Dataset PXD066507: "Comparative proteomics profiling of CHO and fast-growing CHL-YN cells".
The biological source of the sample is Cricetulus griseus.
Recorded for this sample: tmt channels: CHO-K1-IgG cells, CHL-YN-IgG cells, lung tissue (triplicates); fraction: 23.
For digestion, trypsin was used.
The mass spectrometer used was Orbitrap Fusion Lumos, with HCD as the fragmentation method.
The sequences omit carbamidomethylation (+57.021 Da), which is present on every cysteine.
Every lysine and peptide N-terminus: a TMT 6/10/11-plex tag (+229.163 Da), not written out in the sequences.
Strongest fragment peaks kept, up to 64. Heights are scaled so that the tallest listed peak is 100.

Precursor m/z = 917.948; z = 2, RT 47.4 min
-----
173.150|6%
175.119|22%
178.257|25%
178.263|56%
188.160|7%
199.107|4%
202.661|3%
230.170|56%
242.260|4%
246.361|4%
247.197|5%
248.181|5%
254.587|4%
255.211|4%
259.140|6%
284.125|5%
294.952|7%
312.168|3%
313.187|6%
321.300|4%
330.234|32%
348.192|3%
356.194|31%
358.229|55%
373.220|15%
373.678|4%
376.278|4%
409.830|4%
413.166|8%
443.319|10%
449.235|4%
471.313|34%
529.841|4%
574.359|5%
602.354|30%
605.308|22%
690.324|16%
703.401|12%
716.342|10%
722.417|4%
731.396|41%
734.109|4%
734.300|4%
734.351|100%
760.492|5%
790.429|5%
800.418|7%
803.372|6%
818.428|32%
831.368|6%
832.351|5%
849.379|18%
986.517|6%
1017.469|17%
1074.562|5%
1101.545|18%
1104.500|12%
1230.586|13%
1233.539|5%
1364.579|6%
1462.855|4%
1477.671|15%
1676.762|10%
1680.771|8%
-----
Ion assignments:
| m/z | ion |
|---|---|
| 175.119 | y1 +R |
| 373.220 | y3 +PT |
| 605.308 | y5 +MT |
| 734.351 | y6 +E |
| 849.379 | y7 +N[Deamidated] |
| 1017.469 | y9 +PA |
| 1104.500 | y10 +S |
| 1233.539 | y11 +E |
| 1364.579 | y12 +M |
| 1477.671 | y13 +L |
| 358.229 | b1 +Q |
| 471.313 | b2 +L |
| 602.354 | b3 +M |
| 731.396 | b4 +E |
| 818.428 | b5 +S |
| 986.517 | b7 +PA |
| 1101.545 | b8 +N[Deamidated] |
| 1230.586 | b9 +E |
| 259.140 | y2-NH3 |
| 356.194 | y3-NH3 |
| 716.342 | y6-H2O |
| 831.368 | y7-H2O |
| 832.351 | y7-NH3 |
| 800.418 | b5-H2O |
| 330.234 | a1 |
| 443.319 | a2 |
| 574.359 | a3 |
| 703.401 | a4 |
| 790.429 | a5 |
| 199.107 | int TP |
| 284.125 | int PAN[Deamidated] |
| 413.166 | int PAN[Deamidated]E |
| 230.170 | intact tag |
Best hit: QLMESPAN[Deamidated]EMTPTR
P(correct): 0.99
Elemental formula: C73[13C]4H128N19[15N]O27S2
Calculated mass: 1833.8804 Da
Bond coverage: 10 of 13
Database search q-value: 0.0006
Order not shown by the fragments: P6-A7, M10-T11, P12-T13